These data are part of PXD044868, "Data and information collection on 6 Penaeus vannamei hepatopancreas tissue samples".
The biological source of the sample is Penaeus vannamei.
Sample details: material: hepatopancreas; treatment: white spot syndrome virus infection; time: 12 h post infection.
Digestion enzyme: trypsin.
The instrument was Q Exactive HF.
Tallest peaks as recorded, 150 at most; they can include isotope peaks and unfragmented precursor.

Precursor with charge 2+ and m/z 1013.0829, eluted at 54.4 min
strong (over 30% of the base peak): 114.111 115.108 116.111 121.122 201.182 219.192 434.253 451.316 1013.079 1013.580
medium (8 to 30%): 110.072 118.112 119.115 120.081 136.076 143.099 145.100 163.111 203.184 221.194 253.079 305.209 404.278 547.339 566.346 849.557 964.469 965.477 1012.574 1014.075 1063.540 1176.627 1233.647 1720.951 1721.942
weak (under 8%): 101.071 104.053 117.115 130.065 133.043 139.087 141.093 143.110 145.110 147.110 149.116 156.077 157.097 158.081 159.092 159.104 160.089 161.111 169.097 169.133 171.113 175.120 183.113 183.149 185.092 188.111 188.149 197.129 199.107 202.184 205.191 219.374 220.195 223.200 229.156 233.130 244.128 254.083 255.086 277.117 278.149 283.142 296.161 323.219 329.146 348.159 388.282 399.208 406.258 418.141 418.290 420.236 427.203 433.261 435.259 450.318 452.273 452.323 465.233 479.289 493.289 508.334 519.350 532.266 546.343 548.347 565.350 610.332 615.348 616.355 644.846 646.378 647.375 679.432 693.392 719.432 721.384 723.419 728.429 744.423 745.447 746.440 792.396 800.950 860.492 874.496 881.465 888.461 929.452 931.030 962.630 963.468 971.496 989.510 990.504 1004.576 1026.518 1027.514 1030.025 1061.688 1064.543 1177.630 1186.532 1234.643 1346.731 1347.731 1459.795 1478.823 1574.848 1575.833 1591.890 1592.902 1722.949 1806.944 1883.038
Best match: [+304.2054]-EIC[+71.0371]QDVLGLLDK[+304.2054]
Confidence: fairly high
Other contenders: -
Chemical formula: C75[13C]14H153N21[15N]2O27S
Calculated mass: 2024.1437 Da
Precursor error: +3.7 ppm
Stretches of unproven order: Q4-D5
Marked peaks: 101.071 [imm(Q)] | 114.111 [tag reporter] | 115.108 [tag reporter] | 116.111 [tag reporter] | 117.115 [tag reporter] | 118.112 [tag reporter] | 119.115 [tag reporter] | 121.122 [tag reporter] | 406.258 [a1] | 418.141 [int C[+71.0371]QD] | 434.253 [b1] | 435.259 [b1 M+1] | 451.316 [y1] | 452.323 [y1 M+1] | 519.350 [a2] | 547.339 [b2] | 548.347 [b2 M+1] | 566.346 [y2] | 679.432 [y3] | 693.392 [a3] | 721.384 [b3] | 962.630 [y6] | 964.469 [b5] | 965.477 [b5 M+1] | 1004.576 [precursor-17^2+] | 1013.079 [precursor^2+] | 1013.580 [precursor^2+ M+1] | 1014.075 [precursor^2+ M+2] | 1061.688 [y7] | 1063.540 [b6] | 1064.543 [b6 M+1] | 1176.627 [b7] | 1177.630 [b7 M+1] | 1233.647 [b8] | 1234.643 [b8 M+1] | 1346.731 [b9] | 1347.731 [b9 M+1] | 1459.795 [b10] | 1478.823 [y10] | 1574.848 [b11] | 1591.890 [y11] | 1592.902 [y11 M+1]